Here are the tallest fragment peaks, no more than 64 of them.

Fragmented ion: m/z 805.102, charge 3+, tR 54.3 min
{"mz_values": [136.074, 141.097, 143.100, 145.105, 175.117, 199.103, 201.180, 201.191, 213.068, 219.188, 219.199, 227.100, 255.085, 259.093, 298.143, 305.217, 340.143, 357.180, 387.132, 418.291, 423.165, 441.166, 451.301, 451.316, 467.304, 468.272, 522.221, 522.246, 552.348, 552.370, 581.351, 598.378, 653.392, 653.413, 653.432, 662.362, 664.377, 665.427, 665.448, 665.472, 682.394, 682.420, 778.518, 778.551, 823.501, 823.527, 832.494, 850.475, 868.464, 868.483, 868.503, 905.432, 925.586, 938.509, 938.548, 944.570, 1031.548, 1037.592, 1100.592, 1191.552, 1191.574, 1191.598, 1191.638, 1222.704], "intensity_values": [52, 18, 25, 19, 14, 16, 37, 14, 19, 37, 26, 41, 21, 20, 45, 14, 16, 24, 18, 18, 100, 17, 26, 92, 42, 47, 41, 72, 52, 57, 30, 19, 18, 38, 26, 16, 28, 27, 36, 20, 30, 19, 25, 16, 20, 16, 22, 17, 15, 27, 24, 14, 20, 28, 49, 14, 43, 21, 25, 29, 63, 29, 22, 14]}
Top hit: (+304.21)-YITWYC(+57.02)PEAFLLTK(+304.21)
Match confidence: 0.99
Mods: an iTRAQ 8-plex tag on the N-terminus, carbamidomethylation on C6 and an iTRAQ 8-plex tag on K14
Formula: C102[13C]14H173N23[15N]2O28S
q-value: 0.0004
Fragment assignments: [(136.07, "Y immonium"), (387.13, "C(+57.02)PE internal"), (451.32, "y1"), (468.27, "b1"), (552.37, "y2"), (581.35, "b2"), (665.45, "y3"), (850.48, "b4-H2O"), (868.48, "b4"), (925.59, "y5"), (1031.55, "b5"), (1191.57, "b6")]

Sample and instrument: Sample organism: Arachis hypogaea. Recorded for this sample: run type: fraction series; material: shell; extract: high-pH reversed-phase peptide fraction; itraq channels: mixed treatment conditions. The digestion used trypsin. The data come from TripleTOF 5600.